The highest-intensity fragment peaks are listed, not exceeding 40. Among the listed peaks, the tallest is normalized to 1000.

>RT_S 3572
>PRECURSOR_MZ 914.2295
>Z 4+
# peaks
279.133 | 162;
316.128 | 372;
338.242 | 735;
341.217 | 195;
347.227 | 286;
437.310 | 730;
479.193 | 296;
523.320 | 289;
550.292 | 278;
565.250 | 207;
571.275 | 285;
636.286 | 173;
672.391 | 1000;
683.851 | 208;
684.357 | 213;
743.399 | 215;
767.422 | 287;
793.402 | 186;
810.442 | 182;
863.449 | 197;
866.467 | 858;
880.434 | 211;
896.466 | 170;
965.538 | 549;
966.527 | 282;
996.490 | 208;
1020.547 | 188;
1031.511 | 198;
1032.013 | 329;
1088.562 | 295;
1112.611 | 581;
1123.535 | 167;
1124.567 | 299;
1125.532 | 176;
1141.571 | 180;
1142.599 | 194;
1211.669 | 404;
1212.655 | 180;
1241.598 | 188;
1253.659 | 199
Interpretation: [+42.0106]-ADEPKPISPFKNLLAGGFGGMC[+57.0215]LVFVGHPLDTVK (30%); another sequence or form (70%)
Annotated peaks: y3 (347.227); y6 (672.391); y8 (866.467); y9 (965.538); y10 (1112.611); y11 (1211.669); y20^2 (1031.511); y32^3 (1142.599); b7 (793.402); b8 (880.434); b10 (1124.567); b12^2 (683.851); int NLL (341.217); int PKPIS (523.320); b12^2 13C (684.357); y20^2 13C (1032.013)

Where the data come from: Sample conditions: material: liver. Cleavage enzyme: trypsin. MS2 fragmentation method: HCD.